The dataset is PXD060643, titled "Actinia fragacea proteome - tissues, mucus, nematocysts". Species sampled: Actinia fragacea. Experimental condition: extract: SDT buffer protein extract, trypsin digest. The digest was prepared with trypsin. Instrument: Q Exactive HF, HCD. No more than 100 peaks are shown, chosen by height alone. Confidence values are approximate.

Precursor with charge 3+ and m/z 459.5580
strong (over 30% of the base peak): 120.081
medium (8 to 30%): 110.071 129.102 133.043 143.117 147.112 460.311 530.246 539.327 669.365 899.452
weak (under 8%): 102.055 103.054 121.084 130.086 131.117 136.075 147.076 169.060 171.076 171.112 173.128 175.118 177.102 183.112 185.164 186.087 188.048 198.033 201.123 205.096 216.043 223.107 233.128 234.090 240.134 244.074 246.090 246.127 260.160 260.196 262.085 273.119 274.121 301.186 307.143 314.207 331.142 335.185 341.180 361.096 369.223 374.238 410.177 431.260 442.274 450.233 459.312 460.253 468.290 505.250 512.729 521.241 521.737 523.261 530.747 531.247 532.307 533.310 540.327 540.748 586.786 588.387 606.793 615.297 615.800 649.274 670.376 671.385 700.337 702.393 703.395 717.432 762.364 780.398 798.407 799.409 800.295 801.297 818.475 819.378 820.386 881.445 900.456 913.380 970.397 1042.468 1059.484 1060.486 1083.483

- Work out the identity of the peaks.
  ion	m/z
y_1 +K	147.112
y_2 +L	260.196
y_3 +N	374.238
y_4 +G	431.260
y_5 +T	532.307
y_6 +H	669.365
y_6^2+	335.185
y_7 +E	798.407
y_8 +T	899.452
y_8^2+	450.233
y_9 +C(cam)	1059.484
y_9^2+	530.246
y_10^2+ +L	586.786
y_11^2+ +G	615.297
b_2 +FG	205.096
y_1-H2O	129.102
y_1-NH3	130.086
y_7-H2O	780.398
y_8-H2O	881.445
y_9-H2O^2+	521.241
a_2	177.102
internal GL-CO	143.117
internal GL	171.112
internal C(cam)T-CO	234.090
internal C(cam)T-H2O	244.074
internal LC(cam)-CO	246.127
internal C(cam)T	262.085
internal TGN	273.119
internal LC(cam)	274.121
internal GLC(cam)	331.142
internal HTGN	410.177
E immonium	102.055
H immonium	110.071
F immonium	120.081
C(cam) immonium	133.043
F immonium M+1	121.084
y_9^2+ M+1	530.747
y_9^2+ M+2	531.247
y_5 M+1	533.310
y_11^2+ M+1	615.800
y_7 M+1	799.409
y_8 M+1	900.456
y_9 M+1	1060.486

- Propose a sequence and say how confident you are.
  1. FGLC(cam)TEHTGNLK, probability 0.99

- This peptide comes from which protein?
  Complement C1q subcomponent subunit B-like isoform X1 (LOC116299674, A0A6P8IDG2, Actinia tenebrosa), residues 178 to 189.

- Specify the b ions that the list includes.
  b2.